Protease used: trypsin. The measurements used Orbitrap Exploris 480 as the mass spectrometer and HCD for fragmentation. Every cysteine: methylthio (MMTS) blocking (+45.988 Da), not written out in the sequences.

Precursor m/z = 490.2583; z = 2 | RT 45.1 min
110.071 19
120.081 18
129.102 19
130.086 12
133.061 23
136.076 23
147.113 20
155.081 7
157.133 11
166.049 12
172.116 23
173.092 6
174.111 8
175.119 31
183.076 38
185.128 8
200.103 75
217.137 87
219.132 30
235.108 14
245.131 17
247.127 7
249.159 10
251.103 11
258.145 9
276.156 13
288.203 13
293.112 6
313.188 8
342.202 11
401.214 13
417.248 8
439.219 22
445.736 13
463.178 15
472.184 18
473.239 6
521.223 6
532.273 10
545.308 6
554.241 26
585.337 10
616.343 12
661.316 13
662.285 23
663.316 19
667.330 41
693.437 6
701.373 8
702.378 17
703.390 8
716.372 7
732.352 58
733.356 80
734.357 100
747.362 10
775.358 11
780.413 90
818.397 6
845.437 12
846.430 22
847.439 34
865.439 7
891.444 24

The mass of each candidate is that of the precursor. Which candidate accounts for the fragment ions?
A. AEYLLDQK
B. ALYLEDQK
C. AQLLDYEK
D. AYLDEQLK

C
b and y ions matched to peaks: 1 for A, 2 for B, 8 for C and 2 for D.

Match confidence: secure, 99%
Labelled peaks:
y1-18	129.102
y1-17	130.086
imm Y	136.076
y1	147.113
b2-17	183.076
b2	200.103
y2-18	258.145
y2	276.156
b3	313.188
int LLD	342.202
y3	439.219
y7-18^2+	445.736
int LDYE	521.223
y4	554.241
y5	667.330
y6	780.413
y7-17	891.444